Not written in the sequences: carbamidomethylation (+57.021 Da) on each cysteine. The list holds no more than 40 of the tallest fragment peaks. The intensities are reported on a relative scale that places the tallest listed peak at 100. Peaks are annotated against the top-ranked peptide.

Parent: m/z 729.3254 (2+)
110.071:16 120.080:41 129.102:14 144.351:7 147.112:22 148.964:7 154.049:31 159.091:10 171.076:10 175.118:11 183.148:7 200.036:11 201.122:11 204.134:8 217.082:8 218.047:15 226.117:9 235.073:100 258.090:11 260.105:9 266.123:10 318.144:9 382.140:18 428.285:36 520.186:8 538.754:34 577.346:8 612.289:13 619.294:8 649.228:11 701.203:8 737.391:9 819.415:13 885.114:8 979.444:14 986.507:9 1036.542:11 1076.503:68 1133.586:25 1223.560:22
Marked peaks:
| m/z | ion |
|---|---|
| 147.112 | y1+ +K |
| 428.285 | y4+ +PAL |
| 819.415 | y7+ +FDE |
| 979.444 | y8+ +C |
| 1076.503 | y9+ +P |
| 538.754 | y9++ |
| 1223.560 | y10+ +F |
| 612.289 | y10++ |
| 235.073 | b2+ +SM[Oxidation] |
| 382.140 | b3+ +F |
| 129.102 | y1-H2O+ |
| 171.076 | b2-CH4SO+ |
| 318.144 | b3-CH4SO+ |
| 258.090 | internal-PC |
| 520.186 | internal-PCFD |
| 649.228 | internal-PCFDE |
| 120.080 | imm. F |
Best match: SM[Oxidation]FPCFDEPALK - high, 99%
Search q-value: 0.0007; From protein: Aminopeptidase (LOC116303099, A0A6P8IPN2); Location: 233-244; Measured neutral mass: 1456.636 Da

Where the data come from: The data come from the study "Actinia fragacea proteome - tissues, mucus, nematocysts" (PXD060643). Sampled organism(s): Actinia fragacea. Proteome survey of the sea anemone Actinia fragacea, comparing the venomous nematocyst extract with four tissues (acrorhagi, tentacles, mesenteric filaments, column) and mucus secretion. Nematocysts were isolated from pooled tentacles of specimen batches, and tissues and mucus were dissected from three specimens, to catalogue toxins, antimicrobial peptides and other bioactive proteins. Experimental condition: extract: SDT buffer protein extract, trypsin digest. Proteins were digested with trypsin. Note that the instrument was Q Exactive HF.